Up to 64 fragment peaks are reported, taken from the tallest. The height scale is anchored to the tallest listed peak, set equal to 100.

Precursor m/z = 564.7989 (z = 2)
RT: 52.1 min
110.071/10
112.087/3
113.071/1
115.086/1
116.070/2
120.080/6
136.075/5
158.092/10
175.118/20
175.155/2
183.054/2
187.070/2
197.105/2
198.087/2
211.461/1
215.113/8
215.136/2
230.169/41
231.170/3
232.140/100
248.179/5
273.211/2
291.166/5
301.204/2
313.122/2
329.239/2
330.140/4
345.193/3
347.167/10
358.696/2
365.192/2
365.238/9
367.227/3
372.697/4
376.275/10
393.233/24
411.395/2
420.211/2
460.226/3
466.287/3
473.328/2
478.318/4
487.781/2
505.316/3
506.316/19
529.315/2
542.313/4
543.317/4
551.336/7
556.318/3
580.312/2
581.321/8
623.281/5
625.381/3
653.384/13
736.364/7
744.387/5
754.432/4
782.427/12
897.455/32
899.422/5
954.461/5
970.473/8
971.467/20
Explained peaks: 112.087 [imm. R-NH3], 120.080 [imm. F], 136.075 [imm. Y], 158.092 [y1-NH3], 175.118 [y1], 215.113 [y2-NH3], 230.169 [cleaved tag], 232.140 [y2], 330.140 [y3-NH3], 347.167 [y3], 365.238 [a1], 393.233 [b1], 653.384 [b3], 736.364 [y6], 754.432 [a4], 782.427 [b4], 897.455 [b5]
Candidate sequences:
1. [TMT6plex]-YFIEDGR	moderate, 70%
2. [TMT6plex]-YIFEDGR	very low, 25%
Two adjacent residues could be the other way round.

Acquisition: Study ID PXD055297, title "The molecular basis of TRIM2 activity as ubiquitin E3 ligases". Organisms in this study: Homo sapiens and Mus musculus. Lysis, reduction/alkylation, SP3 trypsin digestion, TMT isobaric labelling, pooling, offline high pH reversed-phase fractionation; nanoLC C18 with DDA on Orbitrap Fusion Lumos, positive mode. The digesting enzyme was trypsin. Method used for fragmentation: HCD.